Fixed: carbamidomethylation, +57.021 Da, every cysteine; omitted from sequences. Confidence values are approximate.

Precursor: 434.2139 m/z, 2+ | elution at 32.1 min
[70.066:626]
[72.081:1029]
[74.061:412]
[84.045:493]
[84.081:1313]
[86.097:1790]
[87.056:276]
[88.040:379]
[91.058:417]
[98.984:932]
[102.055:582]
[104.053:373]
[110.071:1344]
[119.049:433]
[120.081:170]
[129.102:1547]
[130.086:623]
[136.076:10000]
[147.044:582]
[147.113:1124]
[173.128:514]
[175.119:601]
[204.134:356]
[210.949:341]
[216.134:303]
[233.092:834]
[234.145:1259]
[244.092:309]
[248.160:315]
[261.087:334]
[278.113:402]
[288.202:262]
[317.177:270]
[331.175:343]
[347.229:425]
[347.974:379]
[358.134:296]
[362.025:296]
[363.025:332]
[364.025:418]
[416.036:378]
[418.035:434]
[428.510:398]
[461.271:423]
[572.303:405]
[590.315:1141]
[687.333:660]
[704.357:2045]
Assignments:
147.113	y1
234.145	y2
347.229	y3
461.271	y4
590.315	y5
704.357	y6
278.113	b2
129.102	y1-H2O
130.086	y1-NH3
216.134	y2-H2O
572.303	y5-H2O
687.333	y6-NH3
261.087	b2-NH3
244.092	internal NE
358.134	internal NEN
84.045	immonium E-H2O
84.081	immonium K-NH3
86.097	immonium L/I
87.056	immonium N
102.055	immonium E
136.076	immonium Y
Match: YNENLSK 0.99
Modifications: none; Chemical formula: C37H58N10O14; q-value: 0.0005; Protein's organism: Homo sapiens; Measured neutral mass: 866.413 Da; Order taken from the database: none

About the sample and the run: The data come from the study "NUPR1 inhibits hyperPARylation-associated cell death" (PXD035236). Organism(s): Homo sapiens. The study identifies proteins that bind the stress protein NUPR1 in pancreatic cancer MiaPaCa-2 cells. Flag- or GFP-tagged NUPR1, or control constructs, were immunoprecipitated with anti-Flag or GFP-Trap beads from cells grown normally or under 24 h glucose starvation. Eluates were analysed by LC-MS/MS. Recorded for this sample: strain: MiaPaCa-2; material: cell lysate immunoprecipitate; genotype: Flag-NUPR1 overexpression; treatment: glucose starvation; time: 24 h; extract: anti-Flag immunoprecipitation. Proteins were proteolysed with trypsin. Setup: Q Exactive Plus, HCD.